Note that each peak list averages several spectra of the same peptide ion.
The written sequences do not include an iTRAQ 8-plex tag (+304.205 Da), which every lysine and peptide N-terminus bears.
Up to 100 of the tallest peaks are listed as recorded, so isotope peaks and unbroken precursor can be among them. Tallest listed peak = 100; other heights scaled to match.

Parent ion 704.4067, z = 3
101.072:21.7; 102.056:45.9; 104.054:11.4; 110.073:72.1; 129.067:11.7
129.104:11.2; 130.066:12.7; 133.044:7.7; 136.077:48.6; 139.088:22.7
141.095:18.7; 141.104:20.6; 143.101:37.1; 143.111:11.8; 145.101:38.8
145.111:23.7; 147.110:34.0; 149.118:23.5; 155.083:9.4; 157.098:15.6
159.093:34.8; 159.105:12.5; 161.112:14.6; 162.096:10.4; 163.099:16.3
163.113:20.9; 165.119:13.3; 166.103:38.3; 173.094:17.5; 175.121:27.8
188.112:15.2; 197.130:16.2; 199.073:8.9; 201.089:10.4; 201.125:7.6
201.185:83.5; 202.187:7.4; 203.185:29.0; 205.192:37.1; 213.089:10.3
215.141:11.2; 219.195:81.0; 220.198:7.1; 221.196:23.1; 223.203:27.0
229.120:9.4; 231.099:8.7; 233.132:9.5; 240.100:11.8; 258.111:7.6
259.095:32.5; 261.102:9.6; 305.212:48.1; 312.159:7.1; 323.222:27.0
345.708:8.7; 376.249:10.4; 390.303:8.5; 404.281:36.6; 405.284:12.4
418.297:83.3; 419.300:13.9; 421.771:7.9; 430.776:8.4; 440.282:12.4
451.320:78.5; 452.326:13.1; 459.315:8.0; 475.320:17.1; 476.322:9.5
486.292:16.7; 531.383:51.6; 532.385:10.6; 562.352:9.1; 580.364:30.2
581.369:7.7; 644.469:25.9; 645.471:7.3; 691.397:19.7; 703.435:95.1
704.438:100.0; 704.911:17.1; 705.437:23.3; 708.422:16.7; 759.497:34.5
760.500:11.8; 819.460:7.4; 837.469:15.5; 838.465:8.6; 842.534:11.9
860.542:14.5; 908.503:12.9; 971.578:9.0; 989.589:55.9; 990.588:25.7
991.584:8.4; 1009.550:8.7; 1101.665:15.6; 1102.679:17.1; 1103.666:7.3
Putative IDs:
- ILLDTELTAEQEK 99%
PTMs: only the fixed ones; Molecular formula: C79[13C]14H159N21[15N]2O31; Calculated monoisotopic mass: 2110.1983 Da; Order not shown by the fragments: none
Ion assignments: 451.320 y1 | 580.364 y2 | 708.422 y3 | 837.469 y4 | 908.503 y5 | 1009.550 y6 | 418.297 b1 | 531.383 b2 | 644.469 b3 | 759.497 b4 | 860.542 b5 | 989.589 b6 | 1102.679 b7 | 562.352 y2-H2O | 691.397 y3-NH3 | 345.708 y3-H2O²⁺ | 819.460 y4-H2O | 842.534 b5-H2O | 971.578 b6-H2O | 390.303 a1 | 101.072 immonium Q | 102.056 immonium E | 305.212 intact tag | 419.300 b1 M+1 | 452.326 y1 M+1 | 532.385 b2 M+1 | 581.369 y2 M+1 | 645.471 b3 M+1 | 760.500 b4 M+1 | 838.465 y4 M+1 | 990.588 b6 M+1 | 991.584 b6 M+2 | 1103.666 b7 M+1

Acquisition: Species of origin: Escherichia coli. Frag. method: HCD.